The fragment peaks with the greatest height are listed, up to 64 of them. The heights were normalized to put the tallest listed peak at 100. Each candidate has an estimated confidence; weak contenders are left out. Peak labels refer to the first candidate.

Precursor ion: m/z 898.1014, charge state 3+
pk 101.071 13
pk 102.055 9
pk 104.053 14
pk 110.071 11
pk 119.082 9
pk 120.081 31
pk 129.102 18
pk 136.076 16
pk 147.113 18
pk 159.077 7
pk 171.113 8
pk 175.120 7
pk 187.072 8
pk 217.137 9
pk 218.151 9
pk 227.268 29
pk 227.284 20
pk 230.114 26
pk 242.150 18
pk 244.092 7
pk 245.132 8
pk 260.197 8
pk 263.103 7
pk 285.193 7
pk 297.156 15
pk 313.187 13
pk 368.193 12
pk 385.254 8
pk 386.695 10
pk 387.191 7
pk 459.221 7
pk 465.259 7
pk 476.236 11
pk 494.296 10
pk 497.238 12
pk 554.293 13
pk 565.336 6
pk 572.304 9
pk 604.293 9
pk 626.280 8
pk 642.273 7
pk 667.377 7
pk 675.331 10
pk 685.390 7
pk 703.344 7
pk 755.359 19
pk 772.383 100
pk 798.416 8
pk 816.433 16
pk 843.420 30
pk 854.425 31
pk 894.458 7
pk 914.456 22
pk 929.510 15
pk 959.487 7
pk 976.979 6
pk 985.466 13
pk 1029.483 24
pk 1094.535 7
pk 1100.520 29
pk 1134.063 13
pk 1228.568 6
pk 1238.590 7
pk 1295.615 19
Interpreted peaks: 101.071 is Q immonium; 102.055 is E immonium; 104.053 is M immonium; 120.081 is F immonium; 129.102 is y1-H2O; 147.113 is y1; 159.077 is internal-TG; 187.072 is internal-AD; 217.137 is internal-IM-CO; 230.114 is b2; 242.150 is internal-GAL; 244.092 is internal-ADG; 245.132 is internal-IM; 263.103 is internal-FD; 297.156 is internal-PAQ; 368.193 is internal-APAQ; 386.695 is y7²⁺; 387.191 is y3-H2O; 459.221 is b5; 476.236 is y4; 497.238 is internal-PAQAE; 554.293 is b6-H2O; 572.304 is b6; 604.293 is y5; 626.280 is internal-PAQAEE; 667.377 is b7-H2O; 675.331 is y6; 685.390 is b7; 755.359 is y7-NH3; 772.383 is y7; 798.416 is b8-H2O; 816.433 is b8; 843.420 is y8; 914.456 is y9; 929.510 is b9; 1029.483 is y10; 1100.520 is y11
Top candidate: TQTGALIMIFDSADGAADAAPAQAEEK (0.99)
PTMs: none; Theoretical neutral mass: 2691.2698 Da; Matched intensity: 66%; Bond coverage: 15 of 26; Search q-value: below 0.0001; Observed mass: 2691.282 Da
Likely interfering peptide: DPQTEAIVMIGEIGGSAEEEAAAYIK, 3+, precursor 898.11. Ions: 260.197 is y2; 494.296 is y4; 565.336 is y5; 642.273 is b6; 854.425 is b8; 894.458 is y8; 985.466 is b9; 1094.535 is y10; 1238.590 is y12; 1295.615 is y13

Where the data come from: Cleavage enzyme: trypsin. Dissociation method: HCD.